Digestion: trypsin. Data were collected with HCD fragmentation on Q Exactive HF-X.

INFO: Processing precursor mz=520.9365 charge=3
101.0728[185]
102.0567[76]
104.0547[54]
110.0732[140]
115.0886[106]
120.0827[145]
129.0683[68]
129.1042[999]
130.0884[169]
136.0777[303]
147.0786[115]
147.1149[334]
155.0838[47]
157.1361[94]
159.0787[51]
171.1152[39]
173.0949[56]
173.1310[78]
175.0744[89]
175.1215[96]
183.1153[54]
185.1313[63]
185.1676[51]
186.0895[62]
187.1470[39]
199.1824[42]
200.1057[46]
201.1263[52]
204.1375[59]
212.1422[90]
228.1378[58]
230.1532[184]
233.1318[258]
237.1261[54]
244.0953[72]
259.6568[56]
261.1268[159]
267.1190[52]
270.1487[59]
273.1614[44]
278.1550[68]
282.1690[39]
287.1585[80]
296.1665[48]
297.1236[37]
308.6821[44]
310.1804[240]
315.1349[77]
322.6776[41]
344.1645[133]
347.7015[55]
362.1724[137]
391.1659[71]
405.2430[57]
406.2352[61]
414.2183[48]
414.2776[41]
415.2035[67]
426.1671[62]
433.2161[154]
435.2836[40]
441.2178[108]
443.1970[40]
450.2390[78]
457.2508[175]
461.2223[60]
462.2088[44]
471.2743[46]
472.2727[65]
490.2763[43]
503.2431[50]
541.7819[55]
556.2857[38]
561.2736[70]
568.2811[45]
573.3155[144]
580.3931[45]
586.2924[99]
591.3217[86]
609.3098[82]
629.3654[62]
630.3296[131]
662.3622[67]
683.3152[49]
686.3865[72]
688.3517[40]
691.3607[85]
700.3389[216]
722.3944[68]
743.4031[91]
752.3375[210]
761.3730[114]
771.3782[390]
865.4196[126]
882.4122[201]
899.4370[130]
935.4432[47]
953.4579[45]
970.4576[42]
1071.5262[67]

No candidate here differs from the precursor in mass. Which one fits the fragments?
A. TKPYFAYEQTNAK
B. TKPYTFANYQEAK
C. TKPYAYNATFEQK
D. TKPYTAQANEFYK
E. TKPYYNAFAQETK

D, TKPYTAQANEFYK. Matched ions (b and y): 3 for A, 5 for B, 3 for C, 11 for D and 3 for E.

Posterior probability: 99%
Ion assignments:
129.1042	y1-H2O
771.3782	y6
147.1149	y1
136.0777	immonium Y
310.1804	y2
700.3389	y5
882.4122	y7-NH3
101.0728	immonium Q
230.1532	b2
457.2508	y3
130.0884	y1-NH3
433.2161	int. PYTA
120.0827	immonium F
573.3155	b5-H2O
899.4370	y7
147.0786	y2-NH3 2+
441.2178	y7-H2O 2+
586.2924	y4
212.1422	b2-H2O
591.3217	b5
287.1585	b5-H2O 2+
315.1349	int. ANE
102.0567	immonium E
391.1659	int. NEF
561.2736	int. PYTAQ
1071.5262	y9
662.3622	b6
237.1261	b4-NH3 2+
683.3152	y5-NH3
296.1665	b5 2+
953.4579	y8-NH3
568.2811	y4-H2O
490.2763	b4
322.6776	b6-H2O 2+
443.1970	int. QANE
297.1236	int. ANE-H2O